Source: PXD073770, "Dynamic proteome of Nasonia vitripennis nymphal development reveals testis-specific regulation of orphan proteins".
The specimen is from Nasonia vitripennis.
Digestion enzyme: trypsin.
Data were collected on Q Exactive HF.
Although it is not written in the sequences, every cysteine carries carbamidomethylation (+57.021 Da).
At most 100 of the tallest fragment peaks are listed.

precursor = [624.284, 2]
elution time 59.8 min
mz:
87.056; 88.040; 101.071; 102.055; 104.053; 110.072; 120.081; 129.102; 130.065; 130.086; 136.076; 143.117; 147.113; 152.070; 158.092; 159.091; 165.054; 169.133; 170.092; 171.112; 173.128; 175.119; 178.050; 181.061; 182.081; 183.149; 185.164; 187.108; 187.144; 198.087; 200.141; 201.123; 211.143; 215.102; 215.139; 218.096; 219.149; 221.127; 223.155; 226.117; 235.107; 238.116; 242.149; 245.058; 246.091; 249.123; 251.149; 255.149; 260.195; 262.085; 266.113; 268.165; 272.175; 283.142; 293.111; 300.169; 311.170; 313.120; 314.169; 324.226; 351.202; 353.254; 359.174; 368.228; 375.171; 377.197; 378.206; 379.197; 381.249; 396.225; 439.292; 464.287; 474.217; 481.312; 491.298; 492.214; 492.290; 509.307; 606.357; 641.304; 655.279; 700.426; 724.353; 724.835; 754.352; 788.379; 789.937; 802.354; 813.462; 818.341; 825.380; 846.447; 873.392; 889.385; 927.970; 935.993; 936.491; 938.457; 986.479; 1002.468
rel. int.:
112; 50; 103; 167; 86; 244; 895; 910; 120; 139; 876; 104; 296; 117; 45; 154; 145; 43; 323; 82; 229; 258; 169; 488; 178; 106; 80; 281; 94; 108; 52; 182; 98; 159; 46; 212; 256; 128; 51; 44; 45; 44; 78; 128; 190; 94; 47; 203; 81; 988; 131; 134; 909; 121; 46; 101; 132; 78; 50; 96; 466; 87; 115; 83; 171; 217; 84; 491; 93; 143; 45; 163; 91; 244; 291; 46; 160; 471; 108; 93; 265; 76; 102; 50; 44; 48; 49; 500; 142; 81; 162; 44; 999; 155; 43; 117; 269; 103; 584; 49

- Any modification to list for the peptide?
  Yes: oxidation on M2.

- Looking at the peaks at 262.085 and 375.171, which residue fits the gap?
  Gap 113.086: leucine or isoleucine (L/I), residue mass 113.084.

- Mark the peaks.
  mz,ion
175.119,y1
377.197,y3
655.279,y5
802.354,y6
873.392,y7
986.479,y8
262.085,b2
375.171,b3
158.092,y1-17
474.217,y4-18
198.087,b2-64
245.058,b2-17
311.170,b3-64
87.056,a1
88.040,Imm-D
104.053,Imm-M
120.081,Imm-F
136.076,Imm-Y

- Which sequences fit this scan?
  NM[Oxidation]IAFYDMAR
Certainty: 0.99
Alternative assignments: n/a